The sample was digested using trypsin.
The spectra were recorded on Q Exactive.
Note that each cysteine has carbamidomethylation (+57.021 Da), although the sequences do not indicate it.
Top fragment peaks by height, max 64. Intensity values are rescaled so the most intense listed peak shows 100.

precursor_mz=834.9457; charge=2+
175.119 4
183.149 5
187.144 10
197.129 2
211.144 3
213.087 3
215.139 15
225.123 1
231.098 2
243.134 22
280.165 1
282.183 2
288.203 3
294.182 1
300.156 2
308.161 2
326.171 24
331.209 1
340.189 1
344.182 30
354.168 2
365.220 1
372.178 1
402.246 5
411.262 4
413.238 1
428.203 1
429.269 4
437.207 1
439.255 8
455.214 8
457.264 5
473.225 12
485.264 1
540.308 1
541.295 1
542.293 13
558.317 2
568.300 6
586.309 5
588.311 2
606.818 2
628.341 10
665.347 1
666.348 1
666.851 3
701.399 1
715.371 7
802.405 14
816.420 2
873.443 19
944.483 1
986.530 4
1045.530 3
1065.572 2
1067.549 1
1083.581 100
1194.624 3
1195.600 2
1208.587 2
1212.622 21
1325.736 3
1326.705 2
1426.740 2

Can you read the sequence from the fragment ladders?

Precursor (2+) at m/z 834.9457: neutral mass 1667.877 Da.

The y series goes from the C-terminus, and its starting value is water plus a proton (19.018):
y1 175.119: +156.101 = R
y? 331.209: +156.090 = a gap, perhaps R, or G + V
y? 402.246: +71.037 = A
y? 628.341: +226.095 = a gap, perhaps E + P
y? 715.371: +87.030 = S
y? 802.405: +87.034 = S
y? 873.443: +71.038 = A
y? 986.530: +113.087 = L/I
y? 1083.581: +97.051 = P
y? 1212.622: +129.041 = E
From the end of the y ladder to the whole peptide (MH+): 456.26 = a gap, left open

b ions in order from the N-terminus, measured from a proton (1.007):
b2 243.134: +242.127 = a gap, perhaps E + L/I, or K + N
b3 344.182: +101.048 = T
b4 457.264: +113.082 = L/I
b5 586.309: +129.045 = E

What the steps support is <242.127>TLEPLASS<226.095>A<156.090>R; they leave the rest open. L = Leu or Ile.

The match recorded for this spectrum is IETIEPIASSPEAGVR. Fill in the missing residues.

- IE: calculated 242.127, observed 242.127
- PE: calculated 226.095, observed 226.095
- GV: calculated 156.090, observed 156.090
Total: 1667.873 Da calculated, 1667.877 Da from the precursor.

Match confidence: high
Assignments: 175.119 = y_1 | 331.209 = y_3 | 402.246 = y_4 | 628.341 = y_6 | 715.371 = y_7 | 802.405 = y_8 | 873.443 = y_9 | 986.530 = y_10 | 1083.581 = y_11 | 542.293 = y_11²⁺ | 1212.622 = y_12 | 606.818 = y_12²⁺ | 243.134 = b_2 | 344.182 = b_3 | 457.264 = b_4 | 586.309 = b_5 | 1065.572 = y_11-H2O | 1195.600 = y_12-NH3 | 225.123 = b_2-H2O | 326.171 = b_3-H2O | 439.255 = b_4-H2O | 568.300 = b_5-H2O | 665.347 = b_6-H2O | 215.139 = a_2 | 429.269 = a_4 | 558.317 = a_5 | 183.149 = internal-PI-CO | 211.144 = internal-PI | 213.087 = internal-ET-H2O | 231.098 = internal-ET | 282.183 = internal-PIA | 340.189 = internal-IEP | 473.225 = internal-ETIE